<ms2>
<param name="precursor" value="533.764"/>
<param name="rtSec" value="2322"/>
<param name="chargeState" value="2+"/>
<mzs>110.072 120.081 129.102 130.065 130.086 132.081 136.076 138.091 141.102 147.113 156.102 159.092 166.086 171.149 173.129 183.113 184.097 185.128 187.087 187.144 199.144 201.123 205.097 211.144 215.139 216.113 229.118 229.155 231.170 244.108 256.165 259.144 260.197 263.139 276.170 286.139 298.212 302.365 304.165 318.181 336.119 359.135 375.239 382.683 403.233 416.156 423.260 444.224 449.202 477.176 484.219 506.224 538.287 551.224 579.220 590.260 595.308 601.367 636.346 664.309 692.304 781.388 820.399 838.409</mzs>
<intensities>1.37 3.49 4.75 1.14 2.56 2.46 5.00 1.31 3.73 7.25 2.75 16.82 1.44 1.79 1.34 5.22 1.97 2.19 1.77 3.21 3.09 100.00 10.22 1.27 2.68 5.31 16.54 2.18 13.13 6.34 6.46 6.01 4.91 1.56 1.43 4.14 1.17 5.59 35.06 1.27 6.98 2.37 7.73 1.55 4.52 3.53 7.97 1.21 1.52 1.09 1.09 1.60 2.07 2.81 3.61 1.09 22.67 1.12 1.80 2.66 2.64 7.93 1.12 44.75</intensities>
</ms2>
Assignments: 147.113 = y1 +K, 260.197 = y2 +L, 423.260 = y3 +Y, 538.287 = y4 +D, 595.308 = y5 +G, 781.388 = y6 +W, 838.409 = y7 +G, 229.118 = b2 +DL, 286.139 = b3 +G, 129.102 = y1-H2O, 130.086 = y1-NH3, 382.683 = y6-NH3 2+, 820.399 = y7-H2O, 201.123 = a2, 216.113 = GW-CO internal, 244.108 = GW internal, 336.119 = GDY internal, 359.135 = WGD internal, 416.156 = GWGD internal, 449.202 = GDYL internal, 136.076 = immonium Y, 159.092 = immonium W
Leading candidate: DLGWGDYLK (prob. 99%)
Formula: C50H71N11O15; Bond coverage: 7 of 8; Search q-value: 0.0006; Stretches of unproven order: D1-L2

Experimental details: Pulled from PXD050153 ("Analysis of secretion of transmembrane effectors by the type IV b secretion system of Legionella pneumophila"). Organism of origin: Legionella pneumophila. For digestion, trypsin was used. Mass spectrometer: Q Exactive. Fragmentation method: HCD.